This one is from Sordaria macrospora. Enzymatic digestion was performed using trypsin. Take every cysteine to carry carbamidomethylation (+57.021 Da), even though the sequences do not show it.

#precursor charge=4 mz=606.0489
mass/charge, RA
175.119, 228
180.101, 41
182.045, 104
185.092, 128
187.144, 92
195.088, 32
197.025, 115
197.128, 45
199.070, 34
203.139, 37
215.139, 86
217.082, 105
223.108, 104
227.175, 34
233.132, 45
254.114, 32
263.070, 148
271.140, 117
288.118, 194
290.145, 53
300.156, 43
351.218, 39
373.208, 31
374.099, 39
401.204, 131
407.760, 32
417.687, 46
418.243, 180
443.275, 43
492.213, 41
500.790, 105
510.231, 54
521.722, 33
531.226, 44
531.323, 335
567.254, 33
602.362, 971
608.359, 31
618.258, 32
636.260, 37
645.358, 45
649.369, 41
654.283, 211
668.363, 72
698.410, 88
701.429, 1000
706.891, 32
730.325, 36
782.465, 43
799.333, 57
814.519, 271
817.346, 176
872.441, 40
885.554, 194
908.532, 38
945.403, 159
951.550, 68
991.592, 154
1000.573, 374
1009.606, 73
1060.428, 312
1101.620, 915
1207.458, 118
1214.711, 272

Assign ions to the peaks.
{"175.119": "y1", "290.145": "y2", "418.243": "y3", "531.323": "y4", "602.362": "y5", "701.429": "y6", "351.218": "y6²⁺", "814.519": "y7", "407.760": "y7²⁺", "885.554": "y8", "443.275": "y8²⁺", "1000.573": "y9", "500.790": "y9²⁺", "1101.620": "y10", "1214.711": "y11", "185.092": "b2", "510.231": "b5", "567.254": "b6", "654.283": "b7", "817.346": "b8", "945.403": "b9", "1060.428": "b10", "1207.458": "b11", "254.114": "b3-H2O", "492.213": "b5-H2O", "799.333": "b8-H2O", "187.144": "internal IT-CO", "195.088": "internal HG", "197.128": "internal IT-H2O", "199.070": "internal TD-H2O", "215.139": "internal IT", "217.082": "internal TD", "263.070": "internal DM(+15.99)", "288.118": "internal TDA", "300.156": "internal DAI", "401.204": "internal ITDA"}

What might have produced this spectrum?
SPSTHGSYQDM(+15.99)ITDAIVALKDR (99%)

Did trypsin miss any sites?
n = 1; after K20.

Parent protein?
Histone H1 (SMACR_05926, A0A8S8ZTV5), residues 34 to 55.

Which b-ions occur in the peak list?
b2, b5, b6, b7, b8, b9, b10 and b11.

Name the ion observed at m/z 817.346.
The peak at m/z 817.346 is b8: the first 8 residues (SPSTHGSY), charge 1+.